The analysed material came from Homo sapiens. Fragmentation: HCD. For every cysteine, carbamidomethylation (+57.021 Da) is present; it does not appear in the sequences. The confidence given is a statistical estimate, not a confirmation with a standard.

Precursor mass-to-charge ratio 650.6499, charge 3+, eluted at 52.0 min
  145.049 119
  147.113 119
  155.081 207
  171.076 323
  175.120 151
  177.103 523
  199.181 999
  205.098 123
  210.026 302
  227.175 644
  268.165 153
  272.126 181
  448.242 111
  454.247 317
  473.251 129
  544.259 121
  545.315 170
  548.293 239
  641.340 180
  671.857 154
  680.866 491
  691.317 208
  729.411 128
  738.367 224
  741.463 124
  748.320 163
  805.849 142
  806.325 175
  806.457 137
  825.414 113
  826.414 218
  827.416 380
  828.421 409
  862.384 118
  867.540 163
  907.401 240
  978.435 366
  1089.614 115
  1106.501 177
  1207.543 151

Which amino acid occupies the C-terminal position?
K, that is, lysine.

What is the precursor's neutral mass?
From (m/z − 1.00728) × 3 we get 1948.928 Da.

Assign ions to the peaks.
199.18 = a2+; 227.18 = b2+; 978.44 = y8+; 907.40 = y7+; 691.32 = y5+; 1106.50 = y9+; 748.32 = y14++; 1207.54 = y10+; 805.85 = y15++; 544.26 = y4+; 147.11 = y1+; 862.38 = y16++

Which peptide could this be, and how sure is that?
  LLIDGSGSTQATDFHEMK (confidence 0.99)

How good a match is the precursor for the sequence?
The calculated m/z is 650.6473, so the error is +4.0 ppm.